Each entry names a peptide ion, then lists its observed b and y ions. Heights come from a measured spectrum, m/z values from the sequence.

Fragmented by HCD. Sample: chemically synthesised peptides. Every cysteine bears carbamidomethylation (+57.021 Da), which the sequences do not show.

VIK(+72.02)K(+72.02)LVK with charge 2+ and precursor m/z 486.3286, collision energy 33
147.113 30 y1
213.160 14 b2
246.181 14 y2
359.265 11 y3
413.276 15 b3
436.794 17 y6(2+)
559.381 33 y4
613.392 16 b4
726.476 4 b5
759.497 100 y5
872.582 48 y6

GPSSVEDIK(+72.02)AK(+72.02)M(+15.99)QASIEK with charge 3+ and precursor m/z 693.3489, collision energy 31
147.113 69 y1
155.081 35 b2
242.114 20 b3
274.158 4 y5(2+)
276.155 46 y2
329.146 3 b4
338.187 9 y6(2+)
389.239 20 y3
428.214 21 b5
476.271 53 y4
493.245 12 b9(2+)
511.763 13 y8(2+)
547.309 37 y5
557.257 16 b6
647.340 41 y10(2+)
672.284 52 b7
675.367 100 y6
702.340 3 b12(2+)
703.882 9 y11(2+)
766.369 4 b13(2+)
785.368 36 b8
822.403 57 y7
918.967 1 y15(2+)
962.483 6 y16(2+)
966.467 8 b17(2+)
985.484 1 b9
1022.519 58 y8
1056.521 25 b10
1293.672 8 y10
1403.672 3 b12

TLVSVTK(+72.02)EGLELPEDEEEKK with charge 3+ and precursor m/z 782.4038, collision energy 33
147.113 7 y1
215.139 77 b2
275.208 9 y2
314.207 10 b3
401.239 6 b4
404.250 5 y3
500.308 2 b5
502.233 17 y8(2+)
533.293 5 y4
558.775 3 y9(2+)
662.336 9 y5
679.838 2 y11(2+)
708.349 1 y12(2+)
772.870 2 y13(2+)
777.362 11 y6
872.928 7 y14(2+)
906.405 8 y7
923.452 13 y15(2+)
972.986 3 y16(2+)
987.536 2 b9
1003.458 100 y8
1016.502 10 y17(2+)
1066.036 6 y18(2+)
1116.542 28 y9
1245.584 22 y10
1358.669 8 y11
1415.690 30 y12
1544.733 18 y13
1744.849 3 y14
1845.896 2 y15

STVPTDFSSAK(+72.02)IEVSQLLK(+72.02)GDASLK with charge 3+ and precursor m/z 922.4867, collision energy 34
147.113 29 y1
189.087 22 b2
260.197 11 y2
347.229 27 y3
418.266 36 y4
533.293 13 y5
590.314 100 y6
601.283 7 b6
790.430 72 y7
903.515 70 y8
1016.599 36 y9
1144.657 17 y10
1193.568 15 b11
1231.689 45 y11
1330.758 23 y12
1459.800 15 y13
1572.884 12 y14

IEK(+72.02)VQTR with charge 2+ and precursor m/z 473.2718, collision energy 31
175.119 14 y1
243.134 31 b2
252.150 1 y4(2+)
276.167 20 y2
335.692 1 b5(2+)
352.208 14 y5(2+)
386.216 3 b6(2+)
404.225 42 y3
416.730 7 y6(2+)
443.250 20 b3
503.294 68 y4
542.318 2 b4
670.377 1 b5
703.410 100 y5
771.425 1 b6
832.452 77 y6

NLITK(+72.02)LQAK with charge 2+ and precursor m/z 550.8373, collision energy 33
147.113 24 y1
218.150 10 y2
228.134 50 b2
341.218 22 b3
346.208 16 y3
380.732 4 y6(2+)
437.274 2 y7(2+)
442.266 7 b4
459.293 25 y4
642.382 1 b5
659.409 22 y5
760.456 100 y6
873.540 87 y7
883.525 2 b7
986.624 2 y8

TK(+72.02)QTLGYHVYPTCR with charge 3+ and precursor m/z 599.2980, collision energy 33
175.119 37 y1
302.171 100 b2
351.195 5 b6(2+)
430.230 26 b3
501.256 19 b8(2+)
576.766 8 y9(2+)
683.832 12 y11(2+)
701.383 5 b6
864.446 6 b7
1152.526 18 y9

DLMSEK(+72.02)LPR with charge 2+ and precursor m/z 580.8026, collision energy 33
175.119 100 y1
229.118 63 b2
272.172 16 y2
360.159 7 b3
585.372 9 y4
714.414 8 y5
801.446 21 y6
932.487 7 y7

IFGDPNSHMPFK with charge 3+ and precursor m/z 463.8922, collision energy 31
147.113 53 y1
261.160 28 b2
294.181 8 y2
391.234 74 y3
430.708 3 y7(2+)
479.234 100 y8(2+)
522.274 22 y4
530.261 5 b5
536.748 25 y9(2+)
565.258 22 y10(2+)
622.282 2 b11(2+)
638.793 33 y11(2+)
644.304 3 b6
659.333 12 y5
746.365 10 y6
860.408 15 y7
957.461 36 y8
1072.488 2 y9
1129.510 5 y10

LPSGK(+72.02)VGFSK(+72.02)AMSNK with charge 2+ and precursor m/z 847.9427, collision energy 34
147.113 70 y1
211.144 50 b2
261.156 52 y2
298.176 27 b3
348.188 89 y3
479.228 57 y4
550.265 45 y5
555.314 53 b5
654.382 29 b6
750.381 27 y6
837.413 35 y7
858.472 16 b8
984.482 21 y8
1041.503 100 y9
1140.572 40 y10

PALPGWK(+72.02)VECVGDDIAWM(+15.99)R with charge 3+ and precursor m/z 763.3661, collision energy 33
169.097 77 b2
175.119 50 y1
282.181 50 b3
322.154 13 y2
379.234 6 b4
411.729 35 b7(2+)
436.255 11 b5
461.263 7 b8(2+)
508.234 28 y3
579.271 60 y4
622.335 44 b6
692.355 23 y5
807.382 24 y6
822.451 39 b7
921.519 27 b8
922.409 19 y7
979.430 100 y8
983.972 13 b17(2+)
1050.562 27 b9
1078.499 26 y9